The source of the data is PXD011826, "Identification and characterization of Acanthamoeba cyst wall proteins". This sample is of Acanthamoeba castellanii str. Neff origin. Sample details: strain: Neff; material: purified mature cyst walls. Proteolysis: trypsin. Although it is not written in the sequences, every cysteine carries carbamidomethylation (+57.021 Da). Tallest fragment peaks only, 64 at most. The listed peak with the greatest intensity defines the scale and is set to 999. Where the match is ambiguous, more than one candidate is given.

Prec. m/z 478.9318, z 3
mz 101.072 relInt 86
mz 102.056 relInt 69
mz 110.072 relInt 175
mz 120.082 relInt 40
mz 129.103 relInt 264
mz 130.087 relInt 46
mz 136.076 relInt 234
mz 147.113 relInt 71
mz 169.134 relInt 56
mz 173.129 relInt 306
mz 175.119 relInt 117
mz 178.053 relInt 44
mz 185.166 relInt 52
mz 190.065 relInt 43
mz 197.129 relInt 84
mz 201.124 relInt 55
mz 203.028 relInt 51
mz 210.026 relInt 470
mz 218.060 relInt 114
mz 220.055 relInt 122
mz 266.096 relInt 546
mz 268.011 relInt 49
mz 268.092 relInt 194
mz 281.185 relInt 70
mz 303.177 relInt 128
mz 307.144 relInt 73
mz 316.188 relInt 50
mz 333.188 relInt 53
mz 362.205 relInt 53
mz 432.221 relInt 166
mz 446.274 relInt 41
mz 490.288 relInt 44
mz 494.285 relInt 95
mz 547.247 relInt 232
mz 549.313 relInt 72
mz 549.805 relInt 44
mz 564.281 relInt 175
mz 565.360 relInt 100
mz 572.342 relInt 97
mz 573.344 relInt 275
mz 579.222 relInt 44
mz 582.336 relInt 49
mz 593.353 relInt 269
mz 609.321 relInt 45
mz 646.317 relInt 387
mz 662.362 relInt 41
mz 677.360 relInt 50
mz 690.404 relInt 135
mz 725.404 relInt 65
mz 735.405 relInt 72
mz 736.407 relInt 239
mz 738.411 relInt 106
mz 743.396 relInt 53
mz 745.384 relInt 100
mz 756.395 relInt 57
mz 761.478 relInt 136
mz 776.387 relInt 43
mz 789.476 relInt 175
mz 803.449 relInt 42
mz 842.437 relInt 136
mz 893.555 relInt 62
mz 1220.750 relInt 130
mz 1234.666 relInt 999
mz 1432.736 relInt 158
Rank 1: SLHRVPVVDEQR - 0.99
Chemical formula: C61H103N21O19
Calculated mass: 1433.7739 Da
Mass error: -0.2 ppm
Backbone bonds with an ion: 10 of 11
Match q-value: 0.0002
Protein's organism: Acanthamoeba castellanii
Ions assigned: 175.119 -> y1 | 303.177 -> y2 | 432.221 -> y3 | 547.247 -> y4 | 646.317 -> y5 | 745.384 -> y6 | 842.437 -> y7 | 549.313 -> y9^2+ | 1234.666 -> y10 | 201.124 -> b2 | 494.285 -> b4 | 593.353 -> b5 | 690.404 -> b6 | 789.476 -> b7 | 609.321 -> y10-NH3^2+ | 173.129 -> a2 | 565.360 -> a5 | 761.478 -> a7 | 169.134 -> internal VP-CO | 197.129 -> internal VP | 490.288 -> internal HRVP | 101.072 -> imm(Q) | 102.056 -> imm(E) | 110.072 -> imm(H)